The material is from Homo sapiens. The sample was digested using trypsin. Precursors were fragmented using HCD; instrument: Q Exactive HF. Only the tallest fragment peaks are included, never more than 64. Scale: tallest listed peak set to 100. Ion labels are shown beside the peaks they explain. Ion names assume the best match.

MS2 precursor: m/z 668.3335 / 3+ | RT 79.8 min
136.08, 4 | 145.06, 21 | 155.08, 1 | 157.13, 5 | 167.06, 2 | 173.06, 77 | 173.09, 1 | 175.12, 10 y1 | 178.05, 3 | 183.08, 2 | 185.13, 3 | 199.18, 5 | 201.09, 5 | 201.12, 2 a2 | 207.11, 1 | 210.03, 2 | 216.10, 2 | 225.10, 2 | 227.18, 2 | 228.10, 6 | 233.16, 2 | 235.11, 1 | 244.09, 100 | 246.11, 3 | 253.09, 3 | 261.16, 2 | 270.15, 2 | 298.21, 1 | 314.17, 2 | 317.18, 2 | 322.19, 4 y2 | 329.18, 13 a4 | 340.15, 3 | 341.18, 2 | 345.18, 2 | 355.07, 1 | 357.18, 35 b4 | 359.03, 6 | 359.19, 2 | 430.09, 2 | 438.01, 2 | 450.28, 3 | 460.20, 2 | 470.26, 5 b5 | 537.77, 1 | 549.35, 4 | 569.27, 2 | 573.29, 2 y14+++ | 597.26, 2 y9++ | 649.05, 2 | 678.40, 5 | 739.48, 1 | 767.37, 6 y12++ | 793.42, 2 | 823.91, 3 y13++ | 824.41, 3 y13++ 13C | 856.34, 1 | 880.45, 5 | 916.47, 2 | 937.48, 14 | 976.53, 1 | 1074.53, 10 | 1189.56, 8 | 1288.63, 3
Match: VEGALNLLHC[+57.0215]TWEGTFR
Match confidence: high
Alternative assignments: n/a
Chemical formula: C89H135N25O26S; Observed mass: 2001.979 Da; Order not fixed by the main ion series: V1-G3, N6-L8, H9-T15